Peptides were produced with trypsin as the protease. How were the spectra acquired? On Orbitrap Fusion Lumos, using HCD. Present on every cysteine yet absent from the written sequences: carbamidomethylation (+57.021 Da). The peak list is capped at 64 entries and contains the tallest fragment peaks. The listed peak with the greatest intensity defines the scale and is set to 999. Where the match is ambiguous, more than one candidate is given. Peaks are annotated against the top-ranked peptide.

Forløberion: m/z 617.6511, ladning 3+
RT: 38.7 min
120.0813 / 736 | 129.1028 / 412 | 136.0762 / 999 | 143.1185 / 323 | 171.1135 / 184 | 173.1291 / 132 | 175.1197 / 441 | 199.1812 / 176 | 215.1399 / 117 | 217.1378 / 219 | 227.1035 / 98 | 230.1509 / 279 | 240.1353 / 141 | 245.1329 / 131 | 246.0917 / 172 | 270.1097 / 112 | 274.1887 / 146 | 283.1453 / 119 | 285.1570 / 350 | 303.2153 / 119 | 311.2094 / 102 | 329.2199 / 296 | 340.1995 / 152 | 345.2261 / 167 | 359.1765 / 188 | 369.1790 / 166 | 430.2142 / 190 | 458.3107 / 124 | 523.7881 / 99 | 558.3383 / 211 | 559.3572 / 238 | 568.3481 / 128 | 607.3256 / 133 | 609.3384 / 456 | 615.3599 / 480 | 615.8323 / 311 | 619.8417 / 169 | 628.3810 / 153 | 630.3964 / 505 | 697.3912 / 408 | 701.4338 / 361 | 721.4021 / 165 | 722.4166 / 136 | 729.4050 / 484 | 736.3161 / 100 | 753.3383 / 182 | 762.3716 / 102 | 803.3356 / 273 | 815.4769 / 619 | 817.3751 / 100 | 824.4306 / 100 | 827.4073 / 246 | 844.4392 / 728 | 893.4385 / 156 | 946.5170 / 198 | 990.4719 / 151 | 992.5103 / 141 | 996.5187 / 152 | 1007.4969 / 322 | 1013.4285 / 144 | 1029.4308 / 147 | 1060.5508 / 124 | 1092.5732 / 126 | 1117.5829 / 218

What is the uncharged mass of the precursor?
1849.931 Da, i.e. (m/z − 1.00728) × 3.

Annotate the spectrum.
175.1197 = y1, 274.1887 = y2, 558.3383 = y5, 615.3599 = y6, 729.4050 = y7, 844.4392 = y8, 1007.4969 = y9, 230.1509 = b2, 329.2199 = b3, 568.3481 = b6, 697.3912 = b7, 827.4073 = y8-NH3, 990.4719 = y9-NH3, 311.2094 = b3-H2O, 240.1353 = internal PAA, 285.1570 = internal GNL, 369.1790 = internal PAAE, 120.0813 = imm. F, 136.0762 = imm. Y

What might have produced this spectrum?
- TKVPAAEFYDNGGNLVR - 0.99

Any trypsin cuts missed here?
1 found, after K2.

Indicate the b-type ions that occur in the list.
b2, b3, b6 and b7.

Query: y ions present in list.
y1, y2, y5, y6, y7, y8 and y9.